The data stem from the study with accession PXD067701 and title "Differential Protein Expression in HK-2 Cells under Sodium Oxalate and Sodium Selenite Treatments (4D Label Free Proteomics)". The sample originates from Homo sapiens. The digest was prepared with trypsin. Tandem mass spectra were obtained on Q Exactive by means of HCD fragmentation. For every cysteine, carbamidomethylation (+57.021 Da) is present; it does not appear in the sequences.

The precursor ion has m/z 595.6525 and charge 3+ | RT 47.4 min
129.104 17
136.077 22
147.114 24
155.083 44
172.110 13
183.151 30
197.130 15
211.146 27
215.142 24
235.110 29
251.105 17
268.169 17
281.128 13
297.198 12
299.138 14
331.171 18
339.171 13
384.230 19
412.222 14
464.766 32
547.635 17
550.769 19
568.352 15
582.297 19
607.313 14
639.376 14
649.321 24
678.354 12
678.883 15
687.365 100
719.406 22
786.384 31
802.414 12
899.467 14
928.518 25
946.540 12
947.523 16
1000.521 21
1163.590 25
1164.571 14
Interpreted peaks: {"y12^2+": 687.365, "y7": 786.384, "y10": 1163.590, "y1": 147.114, "y6": 649.321, "immonium Y": 136.077, "y9": 1000.521, "a5": 384.230, "y10^2+": 582.297, "PGL internal": 268.169, "y15^3+": 547.635, "y1-18": 129.104, "b4": 299.138, "y8": 899.467, "b5": 412.222, "b4-18": 281.128, "y12-18^2+": 678.354}
Leading candidate: SGPGLPLYTLHSSVNDK - high
Modifications: none
Formula: C79H125N21O26
Calculated mass: 1783.9105 Da
Intensity explained: 47%
Bonds covered: 9 of 16
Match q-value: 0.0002